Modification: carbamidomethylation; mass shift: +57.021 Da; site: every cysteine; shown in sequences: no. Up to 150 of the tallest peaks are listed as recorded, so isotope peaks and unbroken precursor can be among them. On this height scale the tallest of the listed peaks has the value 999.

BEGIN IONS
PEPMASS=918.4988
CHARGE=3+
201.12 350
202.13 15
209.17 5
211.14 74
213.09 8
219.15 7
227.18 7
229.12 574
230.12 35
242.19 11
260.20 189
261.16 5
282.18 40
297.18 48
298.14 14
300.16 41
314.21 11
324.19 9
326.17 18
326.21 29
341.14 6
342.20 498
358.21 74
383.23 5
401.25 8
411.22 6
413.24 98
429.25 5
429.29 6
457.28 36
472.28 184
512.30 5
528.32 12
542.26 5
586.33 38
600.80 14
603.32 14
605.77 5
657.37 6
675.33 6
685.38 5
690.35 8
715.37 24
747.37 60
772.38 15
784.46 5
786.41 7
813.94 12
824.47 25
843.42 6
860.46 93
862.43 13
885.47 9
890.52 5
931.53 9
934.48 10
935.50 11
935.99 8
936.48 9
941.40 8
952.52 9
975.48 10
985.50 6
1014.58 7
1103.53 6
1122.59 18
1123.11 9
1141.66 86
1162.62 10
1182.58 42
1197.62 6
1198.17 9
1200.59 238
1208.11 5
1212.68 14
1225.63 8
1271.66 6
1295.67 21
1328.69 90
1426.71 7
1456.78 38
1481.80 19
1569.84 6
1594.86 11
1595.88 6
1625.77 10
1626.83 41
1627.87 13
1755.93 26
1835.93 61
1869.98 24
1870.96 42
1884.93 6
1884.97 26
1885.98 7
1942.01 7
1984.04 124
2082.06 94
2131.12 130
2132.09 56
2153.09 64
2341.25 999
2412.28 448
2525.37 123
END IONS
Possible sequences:
#1 DLIAPIFVEEGLKKPQDIGSMPDIK, confident, 99%
Mods: none | Molecular formula: C125H205N29O38S | Monoisotopic mass: 2752.4721 Da | Precursor error: +0.9 ppm | Intensity explained: 84% | Protein's organism: Nitrososphaera viennensis | Observed mass: 2752.475 Da
Peaks accounted for:
y21	2341.25
b2	229.12
b3	342.20
y22	2412.28
a2	201.12
y11	1200.59
y2	260.20
y4	472.28
y19	2131.12
y18	1984.04
y23	2525.37
b4	413.24
y8	860.46
y12	1328.69
PIF internal	358.21
PI internal	211.14
y7	747.37
y11-H2O	1182.58
EGL internal	300.16
IAP internal	282.18
PIFVE internal	586.33
y13	1456.78
PIFV internal	457.28
b2 isotope	230.12
y16	1755.93
y17	1884.97
PIFVEE internal	715.37
b24-NH3(2+)	1295.67
y20(2+)	1122.59
PDI internal	326.17
a2 isotope	202.13
y5	603.32
y11(2+)	600.80
y15(2+)	813.94
y2-H2O	242.19
a3	314.21
y9	975.48
y17-NH3(2+)	934.48
y21-NH3(2+)	1162.62
b3-H2O	324.19
PD internal	213.09
y6	690.35
LI internal	227.18
y17 isotope	1885.98
y8-NH3	843.42
y10	1103.53
PQD internal	341.14
IF internal	261.16

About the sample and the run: Organism(s): Nitrososphaera viennensis EN76. Experimental condition: strain: EN76; material: cells; treatment: copper limitation (TETA chelator); time: 13 days; extract: TRIzol protein extract. Cleavage enzyme: trypsin. Mass spectrometer: Q Exactive Plus. Multiply charged fragments may be listed at their singly charged m/z, since the data were charge-deconvoluted.